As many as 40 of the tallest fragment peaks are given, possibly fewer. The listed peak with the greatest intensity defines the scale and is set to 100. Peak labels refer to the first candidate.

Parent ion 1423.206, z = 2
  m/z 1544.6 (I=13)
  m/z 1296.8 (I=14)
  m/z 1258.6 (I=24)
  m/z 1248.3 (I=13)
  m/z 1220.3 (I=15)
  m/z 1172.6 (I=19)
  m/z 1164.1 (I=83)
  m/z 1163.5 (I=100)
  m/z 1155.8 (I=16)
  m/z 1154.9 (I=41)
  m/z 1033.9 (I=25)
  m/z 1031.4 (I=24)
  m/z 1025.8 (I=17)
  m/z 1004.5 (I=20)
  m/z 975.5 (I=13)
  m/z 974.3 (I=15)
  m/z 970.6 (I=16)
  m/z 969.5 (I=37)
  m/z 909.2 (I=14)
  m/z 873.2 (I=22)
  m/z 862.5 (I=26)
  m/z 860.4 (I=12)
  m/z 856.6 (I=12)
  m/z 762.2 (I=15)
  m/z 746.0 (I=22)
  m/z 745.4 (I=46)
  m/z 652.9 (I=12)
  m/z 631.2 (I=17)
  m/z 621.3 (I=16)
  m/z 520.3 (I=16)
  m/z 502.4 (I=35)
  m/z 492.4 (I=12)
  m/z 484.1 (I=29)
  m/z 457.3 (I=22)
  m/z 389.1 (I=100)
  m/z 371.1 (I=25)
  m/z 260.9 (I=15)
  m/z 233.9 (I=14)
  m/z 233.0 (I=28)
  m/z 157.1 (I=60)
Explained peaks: 233.0 (b2); 389.1 (b4-H2O); 492.4 (a5); 502.4 (b5-H2O); 520.3 (b5); 631.2 (y6-NH3); 745.4 (y7); 762.2 (b7-H2O); 860.4 (y8); 969.5 (y19(2+)); 974.3 (y9); 1031.4 (y10); 1033.9 (y20(2+)); 1154.9 (y22-H2O(2+)); 1163.5 (y22(2+)); 1220.3 (y23(2+)); 1258.6 (y12)
Interpretation: TMSSIPYQPTPTLGLNLGNDPDRGTSI
Assignment confidence: 90%
Mods: none | Monoisotopic mass: 2844.3964 Da | Intensity explained: 52% | Cleavages seen: 10 of 26 | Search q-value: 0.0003 | Protein: Glutamate receptor ionotropic, delta-2 (Grid2, Q61625) | Position in protein: 981-1007 | Order not shown by the fragments: T1-M2, P6-Y7, P9-L15, N16-L17, P21-I27

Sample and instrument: organism=Mus musculus. The study seeks binding partners of the synaptic protein CTNND2 (delta-catenin) in developing synapses. Synaptic membrane fractions from postnatal day 15 mouse brains were immunoprecipitated with an anti-CTNND2 antibody or control rabbit IgG, and the bound proteins were identified by LC-MS/MS. Conditions of this sample: strain: Swiss; material: brain synaptic membrane fraction; time: postnatal day 15. Proteolysis: trypsin. Fragmentation by HCD; spectra measured on Orbitrap Fusion. Expect fragment mass errors of up to 0.5 m/z.